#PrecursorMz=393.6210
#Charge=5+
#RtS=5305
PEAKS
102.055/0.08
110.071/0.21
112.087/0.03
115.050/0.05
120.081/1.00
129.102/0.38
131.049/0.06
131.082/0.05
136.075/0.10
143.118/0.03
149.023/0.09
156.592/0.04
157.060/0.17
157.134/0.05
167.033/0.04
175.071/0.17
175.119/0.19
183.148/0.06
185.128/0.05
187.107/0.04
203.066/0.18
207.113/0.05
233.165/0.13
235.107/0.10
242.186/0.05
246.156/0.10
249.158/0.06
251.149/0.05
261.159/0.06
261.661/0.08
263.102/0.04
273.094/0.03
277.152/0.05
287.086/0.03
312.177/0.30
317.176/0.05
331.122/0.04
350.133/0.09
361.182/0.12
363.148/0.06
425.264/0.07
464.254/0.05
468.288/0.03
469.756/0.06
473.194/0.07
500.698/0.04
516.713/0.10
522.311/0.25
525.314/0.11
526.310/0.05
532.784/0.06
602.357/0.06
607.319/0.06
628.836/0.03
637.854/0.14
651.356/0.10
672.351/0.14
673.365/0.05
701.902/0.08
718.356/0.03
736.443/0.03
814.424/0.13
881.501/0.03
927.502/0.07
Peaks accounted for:
175.119	y1 +R
312.177	y2 +H
156.592	y2++
425.264	y3 +L
522.311	y4 +P
261.661	y4++
651.356	y5 +E
814.424	y6 +Y
927.502	y7 +L
464.254	y7++
532.784	y8++ +H
637.854	y10++ +PI
701.902	y11++ +K
187.107	b2 +VS
317.176	y5-H2O++
175.071	SD-CO internal
203.066	SD internal
233.165	FL-CO internal
235.107	DF-CO internal
242.186	LK internal
249.158	LY-CO internal
251.149	IH internal
261.159	FL internal
263.102	DF internal
277.152	LY internal
350.133	SDF internal
102.055	imm. E
110.071	imm. H
112.087	imm. R-NH3
120.081	imm. F
136.075	imm. Y
Rank 1: VSDFLKPIHLYEPLHR (very high, 99%)
Modifications: none; Chemical formula: C93H142N24O23; Precursor mass error: +0.3 ppm; Explained intensity: 63%; Bond coverage: 11 of 15; Neutral mass: 1963.069 Da

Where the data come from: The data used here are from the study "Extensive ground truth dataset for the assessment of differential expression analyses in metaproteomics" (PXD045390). The enzyme used for digestion was trypsin. Run on Orbitrap Exploris 480, fragmented with HCD.